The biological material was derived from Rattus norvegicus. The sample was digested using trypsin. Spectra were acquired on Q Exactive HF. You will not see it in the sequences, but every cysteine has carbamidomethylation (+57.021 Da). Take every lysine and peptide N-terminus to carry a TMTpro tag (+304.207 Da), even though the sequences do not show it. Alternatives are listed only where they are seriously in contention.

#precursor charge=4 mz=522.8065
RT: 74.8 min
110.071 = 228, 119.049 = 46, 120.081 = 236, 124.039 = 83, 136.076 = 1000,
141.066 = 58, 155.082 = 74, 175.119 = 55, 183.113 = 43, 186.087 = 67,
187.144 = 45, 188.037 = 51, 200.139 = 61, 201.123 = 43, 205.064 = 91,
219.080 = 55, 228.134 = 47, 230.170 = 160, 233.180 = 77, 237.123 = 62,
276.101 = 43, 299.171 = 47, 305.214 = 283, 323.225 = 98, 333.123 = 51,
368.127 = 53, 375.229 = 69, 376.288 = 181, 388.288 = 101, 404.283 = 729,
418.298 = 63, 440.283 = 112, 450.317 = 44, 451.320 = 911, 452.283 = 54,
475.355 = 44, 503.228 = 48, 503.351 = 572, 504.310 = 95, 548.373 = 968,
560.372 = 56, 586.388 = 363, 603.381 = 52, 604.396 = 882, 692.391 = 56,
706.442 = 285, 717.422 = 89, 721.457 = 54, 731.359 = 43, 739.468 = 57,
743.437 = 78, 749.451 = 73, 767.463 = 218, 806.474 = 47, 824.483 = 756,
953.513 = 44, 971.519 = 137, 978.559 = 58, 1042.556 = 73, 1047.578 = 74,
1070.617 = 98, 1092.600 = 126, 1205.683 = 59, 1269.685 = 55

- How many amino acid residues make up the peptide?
  14 residues.

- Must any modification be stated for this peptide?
  Yes. Reportable: oxidation on M6.

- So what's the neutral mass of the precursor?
  Neutral mass: 2087.197 Da; formula: (m/z − 1.00728) × 4.

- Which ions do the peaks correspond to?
  136.076 = imm Y, 155.082 = int GP, 183.113 = int VT-H2O, 186.087 = int AN, 200.139 = int NL-CO, 201.123 = int VT, 205.064 = int GM[+15.9949], 219.080 = int M[+15.9949]A, 228.134 = int NL, 276.101 = int GM[+15.9949]A, 299.171 = int ANL, 305.214 = tag ion, 333.123 = int M[+15.9949]AN, 368.127 = int YGM[+15.9949], 376.288 = a1, 404.283 = b1, 451.320 = y1, 475.355 = a2, 503.351 = b2, 548.373 = y2, 586.388 = b3-H2O, 604.396 = b3, 706.442 = y4, 739.468 = a4, 749.451 = b4-H2O, 767.463 = b4, 806.474 = b5-H2O, 824.483 = b5, 953.513 = b6-H2O, 971.519 = b6, 978.559 = b7-CH4SO, 1042.556 = b7, 1092.600 = b8-CH4SO, 1205.683 = b9-CH4SO, 1269.685 = b9

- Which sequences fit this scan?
  - VVTYGM[+15.9949]ANLLTGPK (prob. 99%)

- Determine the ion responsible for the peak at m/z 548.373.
  The peak at m/z 548.373 belongs to y2, i.e. the last 2 residues (PK), charge 1+.

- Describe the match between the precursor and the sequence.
  The calculated m/z is 522.8059, so the error is +1.1 ppm.

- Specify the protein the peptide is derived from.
  Synaptic vesicle membrane protein VAT-1 homolog (Vat1, Q3MIE4), residues 293 to 306.

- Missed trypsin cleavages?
  The peptide contains none.